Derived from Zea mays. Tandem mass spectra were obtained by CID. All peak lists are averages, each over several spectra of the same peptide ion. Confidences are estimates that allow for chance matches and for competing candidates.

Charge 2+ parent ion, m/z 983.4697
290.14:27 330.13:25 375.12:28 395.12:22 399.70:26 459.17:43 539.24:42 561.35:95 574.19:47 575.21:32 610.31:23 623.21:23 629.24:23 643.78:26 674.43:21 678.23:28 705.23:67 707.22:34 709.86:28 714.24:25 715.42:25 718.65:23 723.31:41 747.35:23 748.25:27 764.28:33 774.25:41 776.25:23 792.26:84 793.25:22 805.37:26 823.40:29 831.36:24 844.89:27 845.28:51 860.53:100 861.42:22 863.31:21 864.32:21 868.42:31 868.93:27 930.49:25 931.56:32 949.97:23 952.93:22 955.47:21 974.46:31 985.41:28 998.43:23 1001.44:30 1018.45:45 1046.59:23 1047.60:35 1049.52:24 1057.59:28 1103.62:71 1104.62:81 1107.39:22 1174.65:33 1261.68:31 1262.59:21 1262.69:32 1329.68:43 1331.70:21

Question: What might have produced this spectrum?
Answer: DDIDDMSAGN(+0.98)ASVLTTVLK
P(correct): 0.99
Not ruled out: none

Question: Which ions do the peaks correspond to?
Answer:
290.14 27 none
330.13 25 none
375.12 28 none
395.12 22 none
399.70 26 none
459.17 43 b4
539.24 42 none
561.35 95 y5
574.19 47 b5
575.21 32 none
610.31 23 none
623.21 23 none
629.24 23 none
643.78 26 none
674.43 21 y6
678.23 28 none
705.23 67 b6
707.22 34 none
709.86 28 none
714.24 25 none
715.42 25 none
718.65 23 none
723.31 41 none
747.35 23 none
748.25 27 none
764.28 33 none
774.25 41 b7-H2O
776.25 23 none
792.26 84 b7
793.25 22 b7+i
805.37 26 none
823.40 29 none
831.36 24 none
844.89 27 none
845.28 51 b8-H2O
860.53 100 y8
861.42 22 none
863.31 21 b8
864.32 21 b8+i
868.42 31 y17^2
868.93 27 y17^2+i
930.49 25 none
931.56 32 y9
949.97 23 none
952.93 22 none
955.47 21 none
974.46 31 p-H2O^2
985.41 28 none
998.43 23 none
1001.44 30 none
1018.45 45 none
1046.59 23 y10
1047.60 35 none
1049.52 24 none
1057.59 28 none
1103.62 71 y11
1104.62 81 y11+i
1107.39 22 none
1174.65 33 y12
1261.68 31 y13
1262.59 21 none
1262.69 32 y13+i
1329.68 43 none
1331.70 21 none

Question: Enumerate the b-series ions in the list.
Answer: b4, b5, b6, b7 and b8.